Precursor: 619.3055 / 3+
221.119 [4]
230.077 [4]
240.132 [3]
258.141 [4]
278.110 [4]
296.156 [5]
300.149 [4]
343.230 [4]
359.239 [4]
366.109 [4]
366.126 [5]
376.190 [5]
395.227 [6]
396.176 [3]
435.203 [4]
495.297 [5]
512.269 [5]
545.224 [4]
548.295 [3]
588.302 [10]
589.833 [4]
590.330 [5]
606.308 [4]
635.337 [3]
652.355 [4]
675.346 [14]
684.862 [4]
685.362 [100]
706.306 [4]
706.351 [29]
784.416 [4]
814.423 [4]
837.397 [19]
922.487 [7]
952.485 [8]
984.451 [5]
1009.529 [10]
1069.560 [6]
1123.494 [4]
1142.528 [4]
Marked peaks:
1009.529 → y9
922.487 → y8
230.077 → b3
635.337 → y11^2+
ID: DGGEEVFLSGEFNSLKK, probability 0.70

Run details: Origin (species): Rattus norvegicus. The sample: strain: Sprague-Dawley; material: liver tissue. Protease: trypsin. Acquisition instrument: impact II.